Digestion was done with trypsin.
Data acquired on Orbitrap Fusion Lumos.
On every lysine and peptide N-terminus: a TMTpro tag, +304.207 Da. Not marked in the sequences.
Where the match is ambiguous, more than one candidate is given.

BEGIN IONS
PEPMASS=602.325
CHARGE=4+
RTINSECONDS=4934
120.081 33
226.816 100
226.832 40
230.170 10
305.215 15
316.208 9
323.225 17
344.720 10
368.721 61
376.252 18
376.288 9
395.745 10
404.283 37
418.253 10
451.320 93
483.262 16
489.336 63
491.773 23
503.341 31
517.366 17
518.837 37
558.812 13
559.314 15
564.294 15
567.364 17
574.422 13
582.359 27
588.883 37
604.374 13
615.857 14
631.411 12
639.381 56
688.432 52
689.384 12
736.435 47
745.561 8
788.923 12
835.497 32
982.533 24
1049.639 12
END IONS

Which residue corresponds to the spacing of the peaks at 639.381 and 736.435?
The match is proline (P): gap 97.054, residue mass 97.053.

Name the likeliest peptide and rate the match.
VINGFM[Oxidation]IQGGGFEPGMK
Estimated confidence: 99%

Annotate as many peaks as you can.
immonium F (120.081); tag ion (305.215); y4^2+ (368.721); a1 (376.288); b1 (404.283); y1 (451.320); b2 (517.366); y2 (582.359); b3 (631.411); y3 (639.381); b4 (688.432); y4 (736.435); b5 (835.497); b6 (982.533)